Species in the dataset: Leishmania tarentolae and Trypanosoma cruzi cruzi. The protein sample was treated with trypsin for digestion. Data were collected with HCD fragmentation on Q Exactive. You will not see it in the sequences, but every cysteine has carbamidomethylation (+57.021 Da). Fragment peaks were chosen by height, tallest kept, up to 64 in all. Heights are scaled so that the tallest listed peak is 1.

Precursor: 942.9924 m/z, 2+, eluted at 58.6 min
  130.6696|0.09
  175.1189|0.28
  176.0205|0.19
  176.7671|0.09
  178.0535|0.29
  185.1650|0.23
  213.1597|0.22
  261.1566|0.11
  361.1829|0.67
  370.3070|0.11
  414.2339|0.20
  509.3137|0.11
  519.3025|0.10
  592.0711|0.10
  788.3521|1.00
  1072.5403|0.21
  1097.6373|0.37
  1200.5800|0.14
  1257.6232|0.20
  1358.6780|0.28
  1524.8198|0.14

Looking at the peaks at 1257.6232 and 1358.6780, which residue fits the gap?
The residue matching the gap of 101.0548 is threonine (T), residue mass 101.0477.

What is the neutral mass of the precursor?
With 1.00728 as the proton mass, (m/z − 1.00728) × 2 = 1883.970 Da.

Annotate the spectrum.
175.1189 is y1, 361.1829 is y3, 788.3521 is y7, 1072.5403 is y10, 1257.6232 is y12, 1358.6780 is y13, 213.1597 is b2, 414.2339 is b4, 1097.6373 is b11, 1524.8198 is b15, 509.3137 is b5-H2O, 185.1650 is a2

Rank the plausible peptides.
LVNSLTGQKGVPQSDGER
Certainty: 99%